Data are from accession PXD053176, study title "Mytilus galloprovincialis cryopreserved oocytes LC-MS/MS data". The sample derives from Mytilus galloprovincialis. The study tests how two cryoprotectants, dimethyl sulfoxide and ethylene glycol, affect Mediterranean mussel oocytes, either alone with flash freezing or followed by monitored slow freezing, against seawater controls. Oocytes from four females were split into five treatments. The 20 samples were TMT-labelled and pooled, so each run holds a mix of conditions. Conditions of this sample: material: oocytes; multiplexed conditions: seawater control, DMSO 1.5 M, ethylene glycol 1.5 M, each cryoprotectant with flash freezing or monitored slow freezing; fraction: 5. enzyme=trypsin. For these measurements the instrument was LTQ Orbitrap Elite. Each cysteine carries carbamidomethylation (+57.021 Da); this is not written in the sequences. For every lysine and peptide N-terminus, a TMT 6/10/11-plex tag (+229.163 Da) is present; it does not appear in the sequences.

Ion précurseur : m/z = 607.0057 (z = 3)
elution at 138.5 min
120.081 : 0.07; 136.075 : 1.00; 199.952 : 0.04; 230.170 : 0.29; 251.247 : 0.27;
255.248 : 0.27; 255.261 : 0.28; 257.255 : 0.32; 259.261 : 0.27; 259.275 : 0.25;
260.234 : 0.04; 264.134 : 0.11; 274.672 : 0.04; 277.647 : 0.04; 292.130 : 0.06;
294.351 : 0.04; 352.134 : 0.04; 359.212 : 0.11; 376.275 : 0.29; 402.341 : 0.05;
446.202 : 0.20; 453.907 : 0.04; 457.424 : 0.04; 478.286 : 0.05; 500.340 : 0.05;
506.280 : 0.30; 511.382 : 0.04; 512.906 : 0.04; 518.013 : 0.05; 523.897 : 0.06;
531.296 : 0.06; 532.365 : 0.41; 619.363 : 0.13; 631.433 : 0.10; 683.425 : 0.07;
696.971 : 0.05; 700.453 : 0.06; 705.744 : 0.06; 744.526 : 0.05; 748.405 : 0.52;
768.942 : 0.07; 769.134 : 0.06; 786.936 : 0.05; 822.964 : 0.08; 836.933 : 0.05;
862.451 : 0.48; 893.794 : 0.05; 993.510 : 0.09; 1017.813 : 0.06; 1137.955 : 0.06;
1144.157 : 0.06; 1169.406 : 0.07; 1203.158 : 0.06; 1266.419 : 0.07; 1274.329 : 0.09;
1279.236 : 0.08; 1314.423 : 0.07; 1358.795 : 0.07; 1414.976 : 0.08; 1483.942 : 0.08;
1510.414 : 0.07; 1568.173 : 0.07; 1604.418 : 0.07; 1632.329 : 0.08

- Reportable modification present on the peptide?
  No.

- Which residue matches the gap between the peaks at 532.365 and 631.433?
  Here the gap is 99.068, a match for valine (V) with its residue mass of 99.068.

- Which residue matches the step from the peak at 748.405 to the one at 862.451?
  Here the gap is 114.046, a match for asparagine (N) with its residue mass of 114.043.

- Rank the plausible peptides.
  EFIENYYVGVK (confident)

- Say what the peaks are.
  Imm-Y (136.075); b4+ (748.405); b5+ (862.451); y3+ (532.365); b2+ (506.280); y1+ (376.275); whole tag (230.170); b3+ (619.363); b1+ (359.212); y4+ (631.433); Imm-F (120.081); a2+ (478.286)